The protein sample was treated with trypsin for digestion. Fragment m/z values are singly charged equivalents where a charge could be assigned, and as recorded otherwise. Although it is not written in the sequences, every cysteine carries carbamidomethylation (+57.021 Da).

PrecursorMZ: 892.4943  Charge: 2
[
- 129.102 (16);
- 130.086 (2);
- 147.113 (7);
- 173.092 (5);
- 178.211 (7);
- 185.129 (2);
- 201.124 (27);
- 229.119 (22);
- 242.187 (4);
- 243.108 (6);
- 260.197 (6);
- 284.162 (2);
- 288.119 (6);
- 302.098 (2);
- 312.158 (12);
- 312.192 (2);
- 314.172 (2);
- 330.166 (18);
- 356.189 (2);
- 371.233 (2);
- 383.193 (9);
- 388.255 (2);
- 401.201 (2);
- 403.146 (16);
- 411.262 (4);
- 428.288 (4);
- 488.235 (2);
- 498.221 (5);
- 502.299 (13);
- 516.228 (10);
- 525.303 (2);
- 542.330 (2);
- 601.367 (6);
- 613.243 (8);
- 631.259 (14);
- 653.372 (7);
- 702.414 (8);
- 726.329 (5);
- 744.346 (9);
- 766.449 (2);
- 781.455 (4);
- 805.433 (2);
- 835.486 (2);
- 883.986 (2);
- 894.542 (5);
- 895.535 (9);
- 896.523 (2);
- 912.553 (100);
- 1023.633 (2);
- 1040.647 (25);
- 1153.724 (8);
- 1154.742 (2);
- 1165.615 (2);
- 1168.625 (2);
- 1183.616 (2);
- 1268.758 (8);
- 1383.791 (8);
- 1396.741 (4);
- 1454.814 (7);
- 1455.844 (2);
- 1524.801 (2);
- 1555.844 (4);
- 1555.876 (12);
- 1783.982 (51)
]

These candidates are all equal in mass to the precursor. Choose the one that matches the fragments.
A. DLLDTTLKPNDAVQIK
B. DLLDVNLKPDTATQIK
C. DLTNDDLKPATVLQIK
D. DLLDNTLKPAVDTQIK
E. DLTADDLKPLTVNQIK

E, peptide DLTADDLKPLTVNQIK. Tally of matched b and y ions: 7 for A, 7 for B, 9 for C, 7 for D and 22 for E.

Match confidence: confident, 99%
Explained peaks: y_1-H2O = 129.102; y_1-NH3 = 130.086; y_1 = 147.113; internal-TA = 173.092; a_2 = 201.124; b_2 = 229.119; y_2-H2O = 242.187; internal-NQ = 243.108; y_2 = 260.197; internal-TAD = 288.119; internal-ADD = 302.098; b_3-H2O = 312.158; internal-PLT = 312.192; b_3 = 330.166; y_3-NH3 = 371.233; b_4-H2O = 383.193; y_3 = 388.255; b_4 = 401.201; internal-TADD = 403.146; internal-PLTV = 411.262; a_5 = 488.235; b_5-H2O = 498.221; y_4 = 502.299; b_5 = 516.228; internal-PLTVN = 525.303; y_5 = 601.367; b_6-H2O = 613.243; b_6 = 631.259; y_6 = 702.414; b_7-H2O = 726.329; b_7 = 744.346; precursor-NH3++ = 883.986; y_8-H2O = 894.542; y_8-NH3 = 895.535; y_8 = 912.553; y_9-NH3 = 1023.633; y_9 = 1040.647; y_10 = 1153.724; b_11-H2O = 1165.615; b_11 = 1183.616; y_11 = 1268.758; y_12 = 1383.791; b_13 = 1396.741; y_13 = 1454.814; b_14 = 1524.801; y_14 = 1555.876; precursor = 1783.982